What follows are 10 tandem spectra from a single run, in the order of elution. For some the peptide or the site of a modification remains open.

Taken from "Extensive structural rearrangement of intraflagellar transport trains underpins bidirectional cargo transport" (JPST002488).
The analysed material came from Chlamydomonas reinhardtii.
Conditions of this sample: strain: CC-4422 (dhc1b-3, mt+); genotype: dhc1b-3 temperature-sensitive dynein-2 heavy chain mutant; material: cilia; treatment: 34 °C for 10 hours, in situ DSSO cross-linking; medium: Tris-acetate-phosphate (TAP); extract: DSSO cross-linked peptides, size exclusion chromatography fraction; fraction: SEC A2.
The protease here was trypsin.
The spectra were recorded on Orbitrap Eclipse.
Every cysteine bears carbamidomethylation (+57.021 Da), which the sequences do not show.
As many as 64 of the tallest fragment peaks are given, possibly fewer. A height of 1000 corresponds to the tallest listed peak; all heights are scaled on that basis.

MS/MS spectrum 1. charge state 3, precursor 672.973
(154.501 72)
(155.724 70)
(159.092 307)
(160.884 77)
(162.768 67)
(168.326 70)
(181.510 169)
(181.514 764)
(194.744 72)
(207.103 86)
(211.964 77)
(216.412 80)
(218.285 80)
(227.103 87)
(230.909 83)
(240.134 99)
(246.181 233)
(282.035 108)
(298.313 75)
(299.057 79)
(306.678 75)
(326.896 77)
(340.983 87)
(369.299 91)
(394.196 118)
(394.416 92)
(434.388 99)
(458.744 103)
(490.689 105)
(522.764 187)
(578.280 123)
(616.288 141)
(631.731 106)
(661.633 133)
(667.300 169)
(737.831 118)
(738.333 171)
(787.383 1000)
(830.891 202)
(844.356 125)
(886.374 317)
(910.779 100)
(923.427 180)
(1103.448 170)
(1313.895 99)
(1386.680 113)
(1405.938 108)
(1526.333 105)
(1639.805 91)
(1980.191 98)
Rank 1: GNWGKEGDEEKPEGEEVK
Probability: 90%
Runners-up: none found
Chemical formula: C85H129N23O34
Theoretical neutral mass: 2015.9072 Da
From protein: Hyaluronan/mRNA-binding protein domain-containing protein (CHLRE_09g393358v5, A8J087)
Neutral mass: 2015.897 Da
Peak assignments:
y2	246.181
y7	787.383
y7(2+)	394.196
y9(2+)	522.764
y13(2+)	737.831
y16(2+)	923.427
b8	844.356
b16(2+)	886.374
y10-H2O(2+)	578.280
p-NH3(3+)	667.300
imm. W	159.092
y13(2+) iso1	738.333

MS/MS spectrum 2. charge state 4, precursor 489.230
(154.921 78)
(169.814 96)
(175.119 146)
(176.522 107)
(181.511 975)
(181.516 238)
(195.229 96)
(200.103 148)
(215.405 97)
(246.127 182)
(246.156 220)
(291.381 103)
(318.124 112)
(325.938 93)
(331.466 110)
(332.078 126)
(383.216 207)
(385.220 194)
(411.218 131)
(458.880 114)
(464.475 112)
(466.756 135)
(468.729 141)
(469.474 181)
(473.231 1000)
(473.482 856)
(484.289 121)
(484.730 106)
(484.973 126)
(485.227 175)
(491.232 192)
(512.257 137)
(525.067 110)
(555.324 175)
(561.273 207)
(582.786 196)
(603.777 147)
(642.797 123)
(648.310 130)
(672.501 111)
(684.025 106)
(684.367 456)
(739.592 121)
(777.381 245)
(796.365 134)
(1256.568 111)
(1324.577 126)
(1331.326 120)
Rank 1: RLDVAEHCLSNM[Oxidation]EHAR
Probability: 99%
Runners-up: none found
Chemical formula: C78H128N28O27S2
Theoretical neutral mass: 1952.8945 Da
Neutral mass: 1952.891 Da
Peak assignments:
y1	175.119
y2	246.156
y3	383.216
y4	512.257
b3	385.220
b4	484.289
b5	555.324
b6	684.367
b7(2+)	411.218
b8(2+)	491.232
b11(2+)	648.310
y7-CH4SO	796.365
p-CH4SO(4+)	473.231
p-H2O(4+)	484.730
p-NH3(4+)	484.973
p-CH4SO(4+) iso1	473.482
p-NH3(4+) iso1	485.227

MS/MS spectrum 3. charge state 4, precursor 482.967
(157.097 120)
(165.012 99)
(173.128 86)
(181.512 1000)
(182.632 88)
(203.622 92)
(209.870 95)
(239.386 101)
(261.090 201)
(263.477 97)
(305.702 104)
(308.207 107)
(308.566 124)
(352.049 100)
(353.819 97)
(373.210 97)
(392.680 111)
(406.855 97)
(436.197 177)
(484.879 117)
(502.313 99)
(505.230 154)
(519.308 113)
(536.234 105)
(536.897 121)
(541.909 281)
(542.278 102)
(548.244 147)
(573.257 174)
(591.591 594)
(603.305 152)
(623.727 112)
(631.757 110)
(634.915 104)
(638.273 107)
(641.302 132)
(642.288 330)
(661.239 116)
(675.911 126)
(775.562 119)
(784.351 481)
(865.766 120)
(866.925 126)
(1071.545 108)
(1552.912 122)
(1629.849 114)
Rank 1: GVMETQHFSQPNHCTR
Probability: 90%
Runners-up: none found
Chemical formula: C79H121N27O26S2
Theoretical neutral mass: 1927.8417 Da
From protein: Fibrocystin-L (CHLRE_07g340450v5, A0A2K3DKH4)
Neutral mass: 1927.839 Da
Peak assignments:
y3	436.197
y4	573.257
y6	784.351
y6(2+)	392.680
y10(2+)	642.288
y14(3+)	591.591
b2	157.097

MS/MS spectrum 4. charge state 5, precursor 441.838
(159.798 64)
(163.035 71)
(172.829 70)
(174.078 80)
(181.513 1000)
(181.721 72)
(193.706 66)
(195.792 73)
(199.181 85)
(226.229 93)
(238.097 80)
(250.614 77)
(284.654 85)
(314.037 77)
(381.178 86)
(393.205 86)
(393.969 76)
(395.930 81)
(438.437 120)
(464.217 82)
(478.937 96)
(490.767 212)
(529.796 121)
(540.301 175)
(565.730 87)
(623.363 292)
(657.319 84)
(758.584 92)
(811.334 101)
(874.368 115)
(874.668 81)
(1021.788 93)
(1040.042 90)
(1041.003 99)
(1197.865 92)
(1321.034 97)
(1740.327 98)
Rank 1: EDKLKDGSVGPVDNKPTLHR
Probability: 60%
Runners-up: none found
Neutral mass: 2204.154 Da
Peak assignments:
y5	623.363
y8(2+)	490.767
y9(2+)	540.301
p-NH3(5+)	438.437

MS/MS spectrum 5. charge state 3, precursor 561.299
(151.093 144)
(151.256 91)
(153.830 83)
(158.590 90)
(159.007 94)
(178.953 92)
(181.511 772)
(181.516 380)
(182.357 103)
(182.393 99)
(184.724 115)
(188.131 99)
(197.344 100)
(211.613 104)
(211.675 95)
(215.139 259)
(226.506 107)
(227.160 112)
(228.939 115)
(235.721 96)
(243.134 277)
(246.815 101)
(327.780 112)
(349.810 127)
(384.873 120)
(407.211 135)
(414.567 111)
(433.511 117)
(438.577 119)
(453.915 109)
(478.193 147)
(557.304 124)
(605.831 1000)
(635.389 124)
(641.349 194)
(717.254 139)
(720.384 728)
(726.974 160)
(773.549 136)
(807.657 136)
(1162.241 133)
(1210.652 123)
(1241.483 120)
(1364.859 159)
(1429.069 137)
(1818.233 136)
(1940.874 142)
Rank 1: LESAAPSTTSLHGAALR
Probability: 90%
Runners-up: none found
Chemical formula: C71H120N22O25
Theoretical neutral mass: 1680.8795 Da
From protein: Uncharacterized protein (CHLRE_04g215250v5, A0A2K3DTS5)
Neutral mass: 1680.875 Da
Peak assignments:
y11(2+)	557.304
y12	1210.652
y12(2+)	605.831
y13(2+)	641.349
y15(2+)	720.384
b2	243.134
a2	215.139

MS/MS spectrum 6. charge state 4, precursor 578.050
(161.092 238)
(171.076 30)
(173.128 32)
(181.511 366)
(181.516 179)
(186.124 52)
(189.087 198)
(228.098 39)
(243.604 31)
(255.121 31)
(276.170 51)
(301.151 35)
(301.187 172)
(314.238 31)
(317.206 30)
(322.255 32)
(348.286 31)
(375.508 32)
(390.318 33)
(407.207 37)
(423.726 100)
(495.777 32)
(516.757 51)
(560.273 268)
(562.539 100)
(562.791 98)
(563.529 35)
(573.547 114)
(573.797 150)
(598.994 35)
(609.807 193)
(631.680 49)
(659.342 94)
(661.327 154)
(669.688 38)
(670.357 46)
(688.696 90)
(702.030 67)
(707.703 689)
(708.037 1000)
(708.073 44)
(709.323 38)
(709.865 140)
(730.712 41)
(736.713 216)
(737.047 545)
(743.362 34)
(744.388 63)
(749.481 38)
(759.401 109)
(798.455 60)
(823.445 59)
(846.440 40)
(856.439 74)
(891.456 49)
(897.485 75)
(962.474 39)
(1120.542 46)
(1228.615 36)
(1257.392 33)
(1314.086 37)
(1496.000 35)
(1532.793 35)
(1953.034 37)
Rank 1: TSGGDVFKVTVVSADGKNEGVSR
Probability: 99%
Runners-up: none found
Chemical formula: C97H161N29O36
Theoretical neutral mass: 2308.1659 Da
Neutral mass: 2308.171 Da
Peak assignments:
y6	661.327
y8	846.440
y8(2+)	423.726
y10(2+)	516.757
y11(2+)	560.273
y12(2+)	609.807
y13(2+)	659.342
y14(2+)	709.865
y15(2+)	759.401
y16(2+)	823.445
y19(3+)	669.688
y20(3+)	688.696
y21(3+)	707.703
y22(3+)	736.713
b2	189.087
b9	891.456
b2-H2O	171.076
b3-H2O	228.098
a2	161.092
p-H2O(4+)	573.547
p-NH3(4+)	573.797
int GK	186.124
int FK	276.170
int DGK	301.151
y21(3+) iso1	708.037
y22(3+) iso1	737.047

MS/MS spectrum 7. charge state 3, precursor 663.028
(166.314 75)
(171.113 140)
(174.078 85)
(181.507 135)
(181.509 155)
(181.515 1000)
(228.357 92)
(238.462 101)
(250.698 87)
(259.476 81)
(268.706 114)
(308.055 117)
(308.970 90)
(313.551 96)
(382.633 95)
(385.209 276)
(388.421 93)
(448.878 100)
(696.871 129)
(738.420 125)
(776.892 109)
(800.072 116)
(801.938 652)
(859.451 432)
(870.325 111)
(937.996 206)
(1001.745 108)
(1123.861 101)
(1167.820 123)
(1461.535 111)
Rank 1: LGVDPLELQFHPIAFYK
Probability: 90%
Runners-up: none found
Chemical formula: C97H143N21O24
Theoretical neutral mass: 1986.0615 Da
From protein: Flagellar associated protein (CHLRE_03g171900v5, A0A2K3DX53)
Neutral mass: 1986.062 Da
Peak assignments:
y6	738.420
y11(2+)	696.871
y13(2+)	801.938
y14(2+)	859.451
b2	171.113
b4	385.209

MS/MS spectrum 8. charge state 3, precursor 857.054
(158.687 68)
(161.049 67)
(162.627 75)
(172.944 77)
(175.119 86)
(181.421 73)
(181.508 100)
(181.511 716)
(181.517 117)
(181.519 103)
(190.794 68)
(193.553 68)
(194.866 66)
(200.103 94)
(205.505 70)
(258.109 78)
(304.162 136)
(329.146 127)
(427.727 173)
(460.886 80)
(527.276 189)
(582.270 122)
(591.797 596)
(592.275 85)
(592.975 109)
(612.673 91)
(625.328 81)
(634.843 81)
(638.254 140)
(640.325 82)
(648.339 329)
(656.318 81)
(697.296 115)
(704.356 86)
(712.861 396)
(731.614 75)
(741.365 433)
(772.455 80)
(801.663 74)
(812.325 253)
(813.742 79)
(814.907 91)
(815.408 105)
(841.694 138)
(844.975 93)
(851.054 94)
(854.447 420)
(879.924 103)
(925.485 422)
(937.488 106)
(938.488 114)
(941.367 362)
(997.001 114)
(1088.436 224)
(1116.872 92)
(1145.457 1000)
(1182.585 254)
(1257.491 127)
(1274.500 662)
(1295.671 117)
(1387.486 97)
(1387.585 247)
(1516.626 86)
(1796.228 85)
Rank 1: GSRPNSAAIAQEIEGFEDDFMER
Probability: 99%
Runners-up: none found
Chemical formula: C108H165N31O40S
Theoretical neutral mass: 2568.1551 Da
From protein: CCDC113/CCDC96 coiled-coil domain-containing protein (CHLRE_03g160050v5, A0A2K3DWC0)
Neutral mass: 2568.140 Da
Peak assignments:
y1	175.119
y2	304.162
y4	582.270
y5	697.296
y6	812.325
y7	941.367
y8	1088.436
y9	1145.457
y10	1274.500
y11	1387.585
y12	1516.626
b8	741.365
b9	854.447
b9(2+)	427.727
b10	925.485
b11(2+)	527.276
b12	1182.585
b12(2+)	591.797
b13	1295.671
b13(2+)	648.339
b14(2+)	712.861
b16(2+)	814.907
p-H2O(3+)	851.054
int AQ	200.103
int QE	258.109
int AQE	329.146
b16(2+) iso1	815.408

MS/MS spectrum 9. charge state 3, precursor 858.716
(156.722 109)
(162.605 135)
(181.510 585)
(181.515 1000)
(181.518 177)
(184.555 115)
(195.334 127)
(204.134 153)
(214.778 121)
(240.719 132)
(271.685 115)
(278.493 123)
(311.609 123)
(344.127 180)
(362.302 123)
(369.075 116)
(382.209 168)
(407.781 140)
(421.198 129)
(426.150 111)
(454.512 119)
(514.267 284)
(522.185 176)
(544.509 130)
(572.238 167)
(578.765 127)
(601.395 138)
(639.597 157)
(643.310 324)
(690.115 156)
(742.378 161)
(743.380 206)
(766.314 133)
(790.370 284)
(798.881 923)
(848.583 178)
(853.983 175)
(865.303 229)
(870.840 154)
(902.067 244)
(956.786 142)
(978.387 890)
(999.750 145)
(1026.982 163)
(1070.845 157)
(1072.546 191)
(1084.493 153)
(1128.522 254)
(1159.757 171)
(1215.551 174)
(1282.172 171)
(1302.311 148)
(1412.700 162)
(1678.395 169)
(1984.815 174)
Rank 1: DAGYDPDMIPGINSGDDVVEFYGK
Probability: 90%
Runners-up: none found
Chemical formula: C113H164N26O41S
Theoretical neutral mass: 2573.1268 Da
From protein: AAA+ ATPase domain-containing protein (CHLRE_16g685450v5, A0A2K3CUR8)
Neutral mass: 2573.126 Da
Peak assignments:
y2	204.134
y4	514.267
y5	643.310
y6	742.378
y10	1128.522
y11	1215.551
y15(2+)	798.881
y19(2+)	1026.982
y20(2+)	1084.493
b5	522.185
b8	865.303
b9	978.387
y15-NH3(2+)	790.370
int PDM	344.127
int PGIN	382.209

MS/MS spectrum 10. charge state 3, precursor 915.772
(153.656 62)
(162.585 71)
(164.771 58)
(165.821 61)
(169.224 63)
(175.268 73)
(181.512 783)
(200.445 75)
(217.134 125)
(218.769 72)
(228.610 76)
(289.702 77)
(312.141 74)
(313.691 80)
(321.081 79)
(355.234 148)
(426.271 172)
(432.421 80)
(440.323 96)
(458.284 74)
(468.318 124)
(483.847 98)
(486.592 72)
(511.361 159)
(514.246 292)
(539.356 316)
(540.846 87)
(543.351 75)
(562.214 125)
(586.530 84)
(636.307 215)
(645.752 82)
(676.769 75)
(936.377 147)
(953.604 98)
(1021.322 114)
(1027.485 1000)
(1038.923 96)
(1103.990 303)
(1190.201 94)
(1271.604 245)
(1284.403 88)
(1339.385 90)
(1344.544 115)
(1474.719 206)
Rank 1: GLALLAPADYDPYNPFPFGGTTEYR
Probability: 60%
Runners-up: none found
Neutral mass: 2744.294 Da
Peak assignments:
y9	1027.485
y9(2+)	514.246
y11	1271.604
y11(2+)	636.307
y19(2+)	1103.990
b4	355.234
b5	468.318
b6	539.356
b14	1474.719
a5	440.323
a6	511.361
int PADYD	562.214